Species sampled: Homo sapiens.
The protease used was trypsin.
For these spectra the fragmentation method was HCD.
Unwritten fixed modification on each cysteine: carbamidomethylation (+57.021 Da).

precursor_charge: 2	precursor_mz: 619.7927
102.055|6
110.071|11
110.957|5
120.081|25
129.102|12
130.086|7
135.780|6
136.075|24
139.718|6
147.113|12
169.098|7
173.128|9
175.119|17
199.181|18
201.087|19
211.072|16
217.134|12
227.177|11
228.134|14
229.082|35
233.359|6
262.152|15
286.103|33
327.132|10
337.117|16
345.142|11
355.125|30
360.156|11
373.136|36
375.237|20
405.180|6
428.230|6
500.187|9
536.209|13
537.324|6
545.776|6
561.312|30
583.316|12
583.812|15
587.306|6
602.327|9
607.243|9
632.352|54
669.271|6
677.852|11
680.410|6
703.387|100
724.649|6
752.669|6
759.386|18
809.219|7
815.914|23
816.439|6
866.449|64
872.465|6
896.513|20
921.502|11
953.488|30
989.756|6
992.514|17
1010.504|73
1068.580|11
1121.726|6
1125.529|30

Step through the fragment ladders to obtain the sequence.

The precursor has m/z 619.7927 and charge 2+, which gives a neutral mass of 1237.571 Da.

y fragments, read from the C-terminus, starting with one water and one proton (19.018):
y1 175.119: +156.101 = R
y2 262.152: +87.033 = S
y3 375.237: +113.085 = L/I
y4 561.312: +186.075 = W
y5 632.352: +71.040 = A
y6 703.387: +71.035 = A
y7 866.449: +163.062 = Y
y8 953.488: +87.039 = S
y9 1010.504: +57.016 = G
y10 1125.529: +115.025 = D
Delta mass, final y ion to intact peptide (MH+): 113.05 = A with the terminal +42.01

b ions, from the N-terminus, starting at a proton (1.007):
b2 229.082: +228.075 = a gap, perhaps M + P, or N + N
b3 286.103: +57.021 = G
b4 373.136: +87.033 = S
b5 536.209: +163.073 = Y
b6 607.243: +71.034 = A

matched_peptide = [Acetyl]-ADGSYAAWLSR; calculated_mass = 1237.573 Da. Telling L from I takes more than these masses.

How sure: confident, 99%
Fragment assignments: 175.119 is y1+ | 262.152 is y2+ | 375.237 is y3+ | 561.312 is y4+ | 632.352 is y5+ | 703.387 is y6+ | 866.449 is y7+ | 953.488 is y8+ | 1010.504 is y9+ | 1125.529 is y10+ | 229.082 is b2+ | 286.103 is b3+ | 373.136 is b4+ | 536.209 is b5+ | 607.243 is b6+ | 992.514 is y9-H2O+ | 211.072 is b2-H2O+ | 355.125 is b4-H2O+ | 201.087 is a2+ | 345.142 is a4+ | 136.075 is imm Y